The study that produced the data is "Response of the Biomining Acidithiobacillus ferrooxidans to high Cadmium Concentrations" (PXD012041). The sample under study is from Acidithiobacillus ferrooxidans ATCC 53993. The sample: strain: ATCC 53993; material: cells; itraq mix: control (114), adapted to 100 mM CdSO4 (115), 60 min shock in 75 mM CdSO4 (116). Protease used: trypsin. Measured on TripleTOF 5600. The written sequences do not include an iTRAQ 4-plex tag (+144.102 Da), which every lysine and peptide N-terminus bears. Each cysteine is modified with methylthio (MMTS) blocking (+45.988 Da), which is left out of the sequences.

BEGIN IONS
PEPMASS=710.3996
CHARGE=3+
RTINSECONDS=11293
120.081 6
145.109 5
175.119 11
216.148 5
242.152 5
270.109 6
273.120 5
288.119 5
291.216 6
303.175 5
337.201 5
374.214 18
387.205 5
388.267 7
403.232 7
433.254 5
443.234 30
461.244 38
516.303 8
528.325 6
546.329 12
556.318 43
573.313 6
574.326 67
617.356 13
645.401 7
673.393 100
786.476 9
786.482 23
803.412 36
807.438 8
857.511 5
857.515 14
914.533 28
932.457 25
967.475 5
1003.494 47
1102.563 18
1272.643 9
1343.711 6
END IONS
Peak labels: 145.11: whole tag, 175.12: y1, 216.15: b1, 273.12: y2-NH3, 303.18: b2, 374.21: b3, 403.23: y3, 443.23: b4-H2O, 461.24: b4, 516.30: y4, 546.33: a5, 556.32: b5-H2O, 574.33: b5, 617.36: y5, 645.40: a6, 673.39: b6, 786.48: b7, 803.41: y7, 857.52: b8, 914.53: b9, 932.46: y8, 1003.49: y9, 1102.56: y10, 1343.71: y13
Rank 1: ASASLVLAGLVAEGETLIDR - 0.99
Mods: only the fixed ones
Formula: C90[13C]3H161N24[15N]O31
Precursor error: -4.3 ppm
Bonds covered: 17 of 19